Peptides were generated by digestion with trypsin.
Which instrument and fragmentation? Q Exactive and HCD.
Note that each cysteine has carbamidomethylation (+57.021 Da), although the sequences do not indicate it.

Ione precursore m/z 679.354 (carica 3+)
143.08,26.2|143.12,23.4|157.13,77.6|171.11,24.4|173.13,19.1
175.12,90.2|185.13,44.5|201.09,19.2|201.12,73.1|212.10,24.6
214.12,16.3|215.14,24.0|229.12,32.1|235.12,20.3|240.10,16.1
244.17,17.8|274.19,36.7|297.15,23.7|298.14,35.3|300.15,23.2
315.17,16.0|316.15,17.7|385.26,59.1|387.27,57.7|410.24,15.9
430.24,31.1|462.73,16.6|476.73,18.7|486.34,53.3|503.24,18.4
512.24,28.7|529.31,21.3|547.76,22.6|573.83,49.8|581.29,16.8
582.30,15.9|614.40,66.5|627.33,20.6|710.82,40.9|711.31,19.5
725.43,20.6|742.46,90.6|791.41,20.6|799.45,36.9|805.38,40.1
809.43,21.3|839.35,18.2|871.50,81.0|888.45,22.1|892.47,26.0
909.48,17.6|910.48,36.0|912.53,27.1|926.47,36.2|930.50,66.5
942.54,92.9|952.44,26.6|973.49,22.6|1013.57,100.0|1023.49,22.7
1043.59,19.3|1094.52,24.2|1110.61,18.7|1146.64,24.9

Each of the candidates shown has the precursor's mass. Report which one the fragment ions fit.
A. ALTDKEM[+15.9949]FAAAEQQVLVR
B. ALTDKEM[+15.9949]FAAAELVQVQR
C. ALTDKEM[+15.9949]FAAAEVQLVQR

Candidate A: ALTDKEM[+15.9949]FAAAEQQVLVR. The number of matched b and y ions is 18 for A, 15 for B and 15 for C.

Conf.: 99%
Explained peaks:
  1013.57 y9
  942.54 y8
  742.46 y6
  175.12 y1
  871.50 y7
  157.13 a2
  614.40 y5
  387.27 y3
  486.34 y4
  185.13 b2
  805.38 b7
  274.19 y2
  926.47 y16++
  512.24 b9++
  952.44 b8
  143.08 internal AA
  1094.52 b10
  215.14 internal LT
  1023.49 b9
  547.76 b10++
  888.45 b8-CH4SO
  809.43 y14-H2O++
  725.43 y6-NH3
  201.09 internal AE
  476.73 b8++
  503.24 b9-H2O++
  214.12 internal AAA